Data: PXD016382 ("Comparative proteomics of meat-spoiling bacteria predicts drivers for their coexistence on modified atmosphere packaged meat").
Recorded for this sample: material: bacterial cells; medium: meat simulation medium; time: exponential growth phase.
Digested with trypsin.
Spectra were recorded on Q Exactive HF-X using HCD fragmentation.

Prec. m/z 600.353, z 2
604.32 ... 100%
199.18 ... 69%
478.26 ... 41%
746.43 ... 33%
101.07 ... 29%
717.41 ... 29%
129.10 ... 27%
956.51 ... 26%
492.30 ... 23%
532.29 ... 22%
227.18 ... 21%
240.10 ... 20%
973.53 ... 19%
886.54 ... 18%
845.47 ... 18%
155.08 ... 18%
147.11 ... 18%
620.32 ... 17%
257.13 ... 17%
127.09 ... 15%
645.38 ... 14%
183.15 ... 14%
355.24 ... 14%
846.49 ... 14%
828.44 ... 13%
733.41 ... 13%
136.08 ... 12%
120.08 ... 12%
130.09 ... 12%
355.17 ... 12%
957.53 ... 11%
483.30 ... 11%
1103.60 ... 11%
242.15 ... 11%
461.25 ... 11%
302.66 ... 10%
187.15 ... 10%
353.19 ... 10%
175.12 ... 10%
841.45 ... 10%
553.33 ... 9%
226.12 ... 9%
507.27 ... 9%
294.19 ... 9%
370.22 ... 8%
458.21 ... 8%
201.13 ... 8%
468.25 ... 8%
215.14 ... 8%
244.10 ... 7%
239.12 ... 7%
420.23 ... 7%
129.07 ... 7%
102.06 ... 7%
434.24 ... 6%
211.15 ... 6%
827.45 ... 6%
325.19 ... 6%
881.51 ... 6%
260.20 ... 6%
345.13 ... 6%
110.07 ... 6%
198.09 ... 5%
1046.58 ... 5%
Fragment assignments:
| m/z | ion |
|---|---|
| 101.07 | immonium Q |
| 129.10 | y1-H2O |
| 130.09 | y1-NH3 |
| 147.11 | y1 |
| 183.15 | internal LP-CO |
| 199.18 | a2 |
| 211.15 | internal LP |
| 227.18 | b2 |
| 242.15 | internal IQ |
| 257.13 | internal QQ |
| 260.20 | y2 |
| 302.66 | y5++ |
| 345.13 | internal PSC[+57.0215] |
| 355.24 | b3 |
| 370.22 | internal IQQ |
| 420.23 | y3 |
| 458.21 | internal LPSC[+57.0215] |
| 478.26 | y8-H2O++ |
| 483.30 | b4 |
| 507.27 | y4 |
| 604.32 | y5 |
| 717.41 | y6 |
| 827.45 | y7-H2O |
| 828.44 | y7-NH3 |
| 845.47 | y7 |
| 956.51 | y8-NH3 |
| 973.53 | y8 |
Call: LIQQLPSC[+57.0215]LK - 99%
Calculated mass: 1198.6744 Da | Bonds covered: 8 of 9 | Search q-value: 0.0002 | From protein: Release factor glutamine methyltransferase (prmC, A0A1D2LSR5) | Position in protein: 224-233 | Order not fixed by the main ion series: none
Likely also present: ENLKEVQPLTLAQASR/3 at m/z 599.68, with y1 175.12, b2 244.10, y4 461.25, y5 532.29, y6 645.38, y7 746.43, b7 841.45